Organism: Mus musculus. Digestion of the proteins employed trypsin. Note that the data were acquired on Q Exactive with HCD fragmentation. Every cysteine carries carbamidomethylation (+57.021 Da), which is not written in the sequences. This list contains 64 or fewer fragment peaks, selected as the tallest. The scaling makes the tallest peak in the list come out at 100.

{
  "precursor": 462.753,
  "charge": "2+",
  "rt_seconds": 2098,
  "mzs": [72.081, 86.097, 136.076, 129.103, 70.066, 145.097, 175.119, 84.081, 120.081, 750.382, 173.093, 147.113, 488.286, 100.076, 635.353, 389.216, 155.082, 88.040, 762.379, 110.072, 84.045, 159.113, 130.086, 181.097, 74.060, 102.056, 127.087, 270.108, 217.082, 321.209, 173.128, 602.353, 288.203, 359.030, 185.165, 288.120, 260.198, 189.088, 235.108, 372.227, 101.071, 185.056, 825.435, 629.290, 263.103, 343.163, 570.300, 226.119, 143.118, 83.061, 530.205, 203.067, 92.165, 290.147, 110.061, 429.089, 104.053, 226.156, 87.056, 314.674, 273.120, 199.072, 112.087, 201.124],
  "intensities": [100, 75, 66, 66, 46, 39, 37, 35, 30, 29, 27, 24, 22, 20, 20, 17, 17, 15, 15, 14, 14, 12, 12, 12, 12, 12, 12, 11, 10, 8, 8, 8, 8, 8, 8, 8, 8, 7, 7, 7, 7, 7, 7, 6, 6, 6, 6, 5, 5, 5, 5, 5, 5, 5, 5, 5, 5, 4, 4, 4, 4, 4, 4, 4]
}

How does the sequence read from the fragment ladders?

The neutral mass of the precursor (m/z 462.753, 2+) is 923.491 Da.

The b ladder begins at 1.007 (a proton) and is read from the N-terminus:
b2 226.156: +225.149 = a mass that would fit K + P
b3 389.216: +163.060 = Y
b4 488.286: +99.070 = V
b5 635.353: +147.067 = F
b6 750.382: +115.029 = D
Subtracting water and the last b ion from MH+: 156.11 = R

Reading, N- to C-terminus: [225.149]YVFDR (unresolved stretches are given as masses).

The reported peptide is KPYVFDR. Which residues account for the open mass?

225.149 = KP (calculated 225.148)
Its calculated mass is 923.487 Da, and the precursor gives 923.491.

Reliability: 85%
Assigned peaks:
m/z 70.066: imm(P)
m/z 72.081: imm(V)
m/z 84.081: imm(K-NH3)
m/z 88.040: imm(D)
m/z 112.087: imm(R-NH3)
m/z 120.081: imm(F)
m/z 136.076: imm(Y)
m/z 175.119: y1
m/z 226.156: b2
m/z 273.120: y2-NH3
m/z 290.147: y2
m/z 389.216: b3
m/z 488.286: b4
m/z 635.353: b5
m/z 750.382: b6